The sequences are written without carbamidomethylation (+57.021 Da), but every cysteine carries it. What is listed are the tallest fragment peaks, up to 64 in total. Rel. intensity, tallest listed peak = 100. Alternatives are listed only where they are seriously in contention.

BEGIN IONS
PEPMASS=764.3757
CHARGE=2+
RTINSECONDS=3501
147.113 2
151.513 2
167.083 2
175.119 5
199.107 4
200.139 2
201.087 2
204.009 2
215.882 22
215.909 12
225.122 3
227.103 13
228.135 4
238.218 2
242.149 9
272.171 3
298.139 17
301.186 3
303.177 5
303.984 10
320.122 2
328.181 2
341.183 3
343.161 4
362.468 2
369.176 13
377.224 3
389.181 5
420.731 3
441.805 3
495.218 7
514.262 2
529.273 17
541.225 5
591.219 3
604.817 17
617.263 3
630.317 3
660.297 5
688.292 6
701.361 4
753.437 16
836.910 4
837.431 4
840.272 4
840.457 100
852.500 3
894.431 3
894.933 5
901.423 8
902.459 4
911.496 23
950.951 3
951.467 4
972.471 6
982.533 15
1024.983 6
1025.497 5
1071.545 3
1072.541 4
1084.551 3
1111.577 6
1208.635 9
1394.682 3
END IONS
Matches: {"GDFPEAAPLTPEQR": "99%"}
Modifications: none
Formula: C67H102N18O23
Calculated mass: 1526.7365 Da
Mass error: +0.2 ppm
Explained intensity: 56%
Source protein: EPM2A interacting protein 1 (EPM2AIP1, A0AAA9T2N9)
Location: 84-97
Species: Bos taurus
Precursor neutral mass: 1526.737 Da
Marked peaks: 175.119 (y(1)), 199.107 (int(TP)), 201.087 (int(EA)), 227.103 (int(PE)), 298.139 (int(PEA)), 303.177 (y(2)), 320.122 (b(3)), 369.176 (int(PEAA)), 420.731 (y(7)^2+), 529.273 (y(4)), 604.817 (y(11)^2+), 617.263 (b(6)), 630.317 (y(5)), 660.297 (a(7)), 688.292 (b(7)), 840.457 (y(7)), 911.496 (y(8)), 982.533 (y(9)), 1111.577 (y(10)), 1208.635 (y(11))

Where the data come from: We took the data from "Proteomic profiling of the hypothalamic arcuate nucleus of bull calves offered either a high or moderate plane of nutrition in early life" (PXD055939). The material is from Bos taurus. Tissue homogenised with beads, protein extracted and digested with the PreOmics iST kit; peptides in 3% acetonitrile/0.1% formic acid analysed by label-free nanoLC-MS/MS on an M-Class UPLC coupled to a Q Exactive HF-X; MaxQuant/Andromeda search. Digestion: trypsin. Which fragmentation method? HCD.